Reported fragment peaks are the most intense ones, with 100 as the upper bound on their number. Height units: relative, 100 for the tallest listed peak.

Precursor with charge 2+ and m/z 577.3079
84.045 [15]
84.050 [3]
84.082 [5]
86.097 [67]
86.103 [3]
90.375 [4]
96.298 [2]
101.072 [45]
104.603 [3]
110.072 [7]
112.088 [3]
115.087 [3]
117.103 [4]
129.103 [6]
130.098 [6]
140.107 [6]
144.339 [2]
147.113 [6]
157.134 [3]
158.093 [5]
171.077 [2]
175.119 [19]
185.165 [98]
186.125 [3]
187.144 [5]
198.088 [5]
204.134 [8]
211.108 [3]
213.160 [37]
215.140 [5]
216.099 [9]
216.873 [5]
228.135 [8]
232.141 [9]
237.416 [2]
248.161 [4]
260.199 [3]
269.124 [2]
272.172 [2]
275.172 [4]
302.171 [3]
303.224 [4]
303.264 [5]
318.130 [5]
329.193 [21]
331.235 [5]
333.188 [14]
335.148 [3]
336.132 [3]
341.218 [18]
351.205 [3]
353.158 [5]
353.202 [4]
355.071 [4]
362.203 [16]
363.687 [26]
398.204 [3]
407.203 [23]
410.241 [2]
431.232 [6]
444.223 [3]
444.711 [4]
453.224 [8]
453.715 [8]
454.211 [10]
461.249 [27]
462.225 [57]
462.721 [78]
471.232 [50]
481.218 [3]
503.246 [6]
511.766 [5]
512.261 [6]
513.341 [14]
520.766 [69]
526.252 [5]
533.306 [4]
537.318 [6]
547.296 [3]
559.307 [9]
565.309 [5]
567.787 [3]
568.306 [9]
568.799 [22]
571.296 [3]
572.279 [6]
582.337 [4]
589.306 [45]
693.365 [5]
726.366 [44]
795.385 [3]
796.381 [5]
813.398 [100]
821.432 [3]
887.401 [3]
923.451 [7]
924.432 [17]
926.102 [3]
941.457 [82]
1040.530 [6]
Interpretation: IVQSHQQTGR
Confidence in the match: 99%
Also possible: none in contention
Formula: C47H80N18O16; Calculated monoisotopic mass: 1152.6000 Da; Error: +1.1 ppm; Matched intensity: 80%; Backbone bonds with an ion: 9 of 9; Protein: Isoform 3 of Complement C1q tumor necrosis factor-related protein 3 (C1QTNF3, Q9BXJ4-3); Protein positions: 40-49; Order taken from the database: none
Identified fragments:
84.045 immonium Q-NH3
86.097 immonium L/I
101.072 immonium Q
110.072 immonium H
112.088 immonium R-NH3
158.093 y1-NH3
175.119 y1
185.165 a2
198.088 QS-H2O internal
213.160 b2
216.099 QS internal
228.135 VQ internal
232.141 y2
333.188 y3
335.148 QSH-H2O internal
341.218 b3
353.158 QSH internal
363.687 y6^2+
407.203 y7^2+
410.241 b4-H2O
444.223 y4-NH3
453.224 b8-NH3^2+
461.249 y4
462.225 y8-H2O^2+
462.721 y8-NH3^2+
471.232 y8^2+
481.218 QSHQ internal
511.766 y9-H2O^2+
520.766 y9^2+
537.318 a5
547.296 b5-H2O
565.309 b5
568.306 precursor-H2O^2+
568.799 precursor-NH3^2+
571.296 y5-H2O
572.279 y5-NH3
589.306 y5
693.365 b6
726.366 y6
795.385 y7-H2O
813.398 y7
821.432 b7
923.451 y8-H2O
924.432 y8-NH3
941.457 y8
1040.530 y9

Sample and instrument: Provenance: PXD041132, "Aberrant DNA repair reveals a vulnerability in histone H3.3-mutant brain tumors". Sample origin: Homo sapiens. Experimental condition: strain: U2OS; material: cells (histone gel bands from total extract). Enzyme: trypsin. Data were collected with HCD fragmentation on Q Exactive HF.